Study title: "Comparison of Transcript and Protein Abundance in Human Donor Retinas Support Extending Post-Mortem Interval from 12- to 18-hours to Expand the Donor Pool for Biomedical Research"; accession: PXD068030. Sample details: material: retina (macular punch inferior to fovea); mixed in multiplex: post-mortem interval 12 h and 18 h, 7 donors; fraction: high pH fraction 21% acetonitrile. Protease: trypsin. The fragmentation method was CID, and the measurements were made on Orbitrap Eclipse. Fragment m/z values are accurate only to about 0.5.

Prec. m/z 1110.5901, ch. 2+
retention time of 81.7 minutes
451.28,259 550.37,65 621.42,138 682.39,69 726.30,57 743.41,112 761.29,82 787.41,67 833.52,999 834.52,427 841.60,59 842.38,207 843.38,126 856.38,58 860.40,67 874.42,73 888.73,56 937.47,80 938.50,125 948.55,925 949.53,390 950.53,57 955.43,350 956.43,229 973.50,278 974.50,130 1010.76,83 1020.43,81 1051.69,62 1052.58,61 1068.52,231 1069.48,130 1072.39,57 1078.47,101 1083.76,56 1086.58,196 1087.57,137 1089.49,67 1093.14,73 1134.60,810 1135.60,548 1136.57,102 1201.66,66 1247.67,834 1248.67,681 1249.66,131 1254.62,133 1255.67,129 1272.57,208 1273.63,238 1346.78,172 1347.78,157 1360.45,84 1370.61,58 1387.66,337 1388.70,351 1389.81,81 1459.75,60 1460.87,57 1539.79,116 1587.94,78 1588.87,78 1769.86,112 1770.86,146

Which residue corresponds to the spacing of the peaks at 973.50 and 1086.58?
Subtraction gives 113.08, which matches the residue mass of leucine or isoleucine (L/I) (113.08).

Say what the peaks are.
[(451.28, "y1"), (550.37, "y2"), (621.42, "y3"), (833.52, "y5"), (948.55, "y6"), (1134.60, "y7"), (1247.67, "y8"), (1346.78, "y9"), (1459.75, "y10"), (1010.76, "y16 2+"), (761.29, "b8"), (874.42, "b9"), (973.50, "b10"), (1086.58, "b11"), (1272.57, "b12"), (1387.66, "b13"), (1769.86, "b17"), (743.41, "b8-H2O"), (856.38, "b9-H2O"), (955.43, "b10-H2O"), (1068.52, "b11-H2O"), (1254.62, "b12-H2O"), (1370.61, "b13-NH3"), (834.52, "y5 13C"), (949.53, "y6 13C"), (956.43, "b10-H2O 13C"), (974.50, "b10 13C"), (1069.48, "b11-H2O 13C"), (1087.57, "b11 13C"), (1135.60, "y7 13C"), (1248.67, "y8 13C"), (1255.67, "b12-H2O 13C"), (1347.78, "y9 13C"), (1388.70, "b13 13C"), (1460.87, "y10 13C"), (1770.86, "b17 13C")]

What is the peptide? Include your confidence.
{"ISVGSDSDLVIWDPDAVK[+304.2071]": 0.99}